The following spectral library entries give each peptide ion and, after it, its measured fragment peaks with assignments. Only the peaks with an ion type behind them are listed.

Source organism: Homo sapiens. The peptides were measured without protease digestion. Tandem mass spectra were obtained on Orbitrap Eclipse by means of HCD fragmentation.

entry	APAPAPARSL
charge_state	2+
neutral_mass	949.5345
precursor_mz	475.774
Product m/z, int, assignment
132.102, 27, y1
141.102, 591, a2
169.097, 664, b2
201.124, 27, y2-H2O
212.139, 27, a3
222.124, 28, b3-H2O
240.135, 220, b3
272.167, 175, y5^2+
337.188, 33, b4
356.212, 369, y7^2+
391.731, 29, y8^2+
440.258, 43, y9^2+
526.299, 42, y5-NH3
543.326, 598, y5
614.363, 172, y6
711.416, 1000, y7
782.453, 426, y8
Posterior probability: 0.99